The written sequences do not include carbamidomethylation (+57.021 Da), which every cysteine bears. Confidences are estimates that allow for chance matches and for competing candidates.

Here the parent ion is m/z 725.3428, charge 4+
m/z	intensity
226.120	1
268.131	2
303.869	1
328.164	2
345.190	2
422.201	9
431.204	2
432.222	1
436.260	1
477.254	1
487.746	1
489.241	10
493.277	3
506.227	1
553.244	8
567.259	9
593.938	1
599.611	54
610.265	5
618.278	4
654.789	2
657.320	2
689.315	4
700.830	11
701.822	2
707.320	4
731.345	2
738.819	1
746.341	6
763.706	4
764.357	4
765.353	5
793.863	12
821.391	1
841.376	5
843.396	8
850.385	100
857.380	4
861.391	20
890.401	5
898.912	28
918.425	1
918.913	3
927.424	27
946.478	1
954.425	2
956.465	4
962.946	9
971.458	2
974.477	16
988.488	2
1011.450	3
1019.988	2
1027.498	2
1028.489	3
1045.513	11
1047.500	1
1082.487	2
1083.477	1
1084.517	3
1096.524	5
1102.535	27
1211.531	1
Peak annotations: 345.190 (y3 +P[+15.9949]GR), 432.222 (y4 +S), 489.241 (y5 +G), 618.278 (y6 +E), 689.315 (y7 +A), 746.341 (y8 +G), 843.396 (y9 +P), 971.458 (y11 +GA), 657.320 (y14²⁺ +GRE), 700.830 (y15²⁺ +S), 765.353 (y16²⁺ +E), 793.863 (y17²⁺ +G), 850.385 (y18²⁺ +P[+15.9949]), 567.259 (y18³⁺), 898.912 (y19²⁺ +P), 599.611 (y19³⁺), 927.424 (y20²⁺ +G), 962.946 (y21²⁺ +A), 1096.524 (y24²⁺ +PGL), 731.345 (y24³⁺), 763.706 (y25³⁺ +P), 268.131 (b3 +GPP[+15.9949]), 422.201 (b5 +GP), 553.244 (b6 +M), 610.265 (b7 +G), 707.320 (b8 +P), 861.391 (b10 +PG), 974.477 (b11 +L), 1045.513 (b12 +A), 1102.535 (b13 +G), 1028.489 (b23²⁺), 328.164 (y3-NH3), 954.425 (y11-NH3), 1082.487 (y12-H2O), 1083.477 (y12-NH3), 841.376 (y18-H2O²⁺), 890.401 (y19-NH3²⁺), 918.425 (y20-H2O²⁺), 918.913 (y20-NH3²⁺), 956.465 (b11-H2O), 1027.498 (b12-H2O), 1084.517 (b13-H2O), 946.478 (a11), 226.120 (int AGP), 493.277 (int PPGLAG)
Sequence: GPP[+15.9949]GPMGPPGLAGPP[+15.9949]GESGREGAPGAEGSP[+15.9949]GR - 65%; else GPPGPM[+15.9949]GPPGLAGPP[+15.9949]GESGREGAPGAEGSP[+15.9949]GR - 5%
The fragments leave the site open.

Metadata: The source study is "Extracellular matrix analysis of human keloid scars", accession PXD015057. In terms of species, the sample is from Homo sapiens. Sample details: material: dermis (de-epithelialized skin); extract: 4 M guanidine hydrochloride (integral ECM fraction). Proteins were digested with trypsin. Instrument of acquisition: Q Exactive.